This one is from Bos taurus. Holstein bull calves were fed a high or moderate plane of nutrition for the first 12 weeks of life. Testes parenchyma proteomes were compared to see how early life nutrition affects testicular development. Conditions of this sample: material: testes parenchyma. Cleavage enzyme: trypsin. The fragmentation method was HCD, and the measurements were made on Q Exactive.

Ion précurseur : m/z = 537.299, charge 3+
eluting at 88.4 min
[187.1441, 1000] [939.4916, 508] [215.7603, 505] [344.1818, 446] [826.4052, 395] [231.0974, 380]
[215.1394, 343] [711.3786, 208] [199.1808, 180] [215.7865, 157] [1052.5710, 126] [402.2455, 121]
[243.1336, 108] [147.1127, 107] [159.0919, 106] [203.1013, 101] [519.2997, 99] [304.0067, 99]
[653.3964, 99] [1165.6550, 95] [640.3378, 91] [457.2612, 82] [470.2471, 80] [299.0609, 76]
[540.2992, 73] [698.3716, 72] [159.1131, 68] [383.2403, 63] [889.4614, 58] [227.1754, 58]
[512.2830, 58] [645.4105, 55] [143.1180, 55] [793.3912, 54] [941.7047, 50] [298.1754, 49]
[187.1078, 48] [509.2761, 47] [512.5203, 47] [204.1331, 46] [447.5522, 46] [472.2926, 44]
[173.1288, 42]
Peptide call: TLTELILDAQEHVK
Confidence in the match: 99%
Calculated monoisotopic mass: 1608.8723 Da
Intensity explained: 69%
Bonds covered: 10 of 13
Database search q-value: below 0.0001
Order taken from the database: T1-L2, T3-E4, H12-V13
Fragment matches: 147.11 is y1, 383.24 is y3, 512.28 is y4, 640.34 is y5, 711.38 is y6, 826.41 is y7, 939.49 is y8, 470.25 is y8++, 1052.57 is y9, 1165.66 is y10, 698.37 is y12++, 215.14 is b2, 298.18 is b3-H2O, 540.30 is b5-H2O, 187.14 is a2, 199.18 is internal LI-CO, 203.10 is internal TE-CO, 227.18 is internal LI, 231.10 is internal TE, 243.13 is internal EL, 344.18 is internal LTE